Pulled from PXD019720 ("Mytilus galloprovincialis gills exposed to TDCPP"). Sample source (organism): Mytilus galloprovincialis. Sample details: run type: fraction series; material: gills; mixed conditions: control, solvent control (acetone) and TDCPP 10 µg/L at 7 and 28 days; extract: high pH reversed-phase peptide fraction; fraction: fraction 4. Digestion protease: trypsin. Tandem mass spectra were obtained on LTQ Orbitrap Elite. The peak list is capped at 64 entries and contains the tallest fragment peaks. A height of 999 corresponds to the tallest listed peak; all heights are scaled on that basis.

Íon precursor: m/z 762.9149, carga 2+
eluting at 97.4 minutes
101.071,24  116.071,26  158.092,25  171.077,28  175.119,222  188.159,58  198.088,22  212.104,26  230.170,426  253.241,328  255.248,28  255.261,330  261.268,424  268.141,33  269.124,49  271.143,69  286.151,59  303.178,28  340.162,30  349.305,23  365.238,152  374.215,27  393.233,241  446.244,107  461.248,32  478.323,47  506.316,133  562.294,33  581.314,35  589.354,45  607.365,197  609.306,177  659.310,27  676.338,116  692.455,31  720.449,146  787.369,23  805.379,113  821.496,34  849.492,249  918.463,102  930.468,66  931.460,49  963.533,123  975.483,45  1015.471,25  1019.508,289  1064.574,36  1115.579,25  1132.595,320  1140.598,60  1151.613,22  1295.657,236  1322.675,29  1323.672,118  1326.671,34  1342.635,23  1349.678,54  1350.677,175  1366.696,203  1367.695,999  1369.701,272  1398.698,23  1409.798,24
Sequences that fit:
- (tmt)-YITLENTSAQR | 99%
Modifications: a TMT 6/10/11-plex tag on the N-terminus
Elemental formula: C63[13C]4H110N17[15N]O22
Calculated mass: 1523.8147 Da
Backbone bonds with an ion: 10 of 10
Source protein: Neurofilament medium polypeptide (Neurofilament 3) (MGAL_10B066059, A0A8B6BJC2)
Species: Mytilus galloprovincialis
Peak labels:
ion	m/z
imm(Q)	101.071
y1-NH3	158.092
y1	175.119
cleaved tag	230.170
y2-NH3	286.151
y2	303.178
a1	365.238
y3	374.215
b1	393.233
y4	461.248
a2	478.323
b2	506.316
y5	562.294
b3-H2O	589.354
b3	607.365
y6-NH3	659.310
y6	676.338
a4	692.455
b4	720.449
y7-H2O	787.369
y7	805.379
a5	821.496
b5	849.492
y8	918.463
b6	963.533
y9	1019.508
b7	1064.574
y10	1132.595
b8	1151.613
Probable second peptide in the scan: (tmt)-SEYPHGDEPLPNLASGSER [z=3] - b2 446.244, b3 609.306, y9 930.468, b7 1015.471, y11 1140.598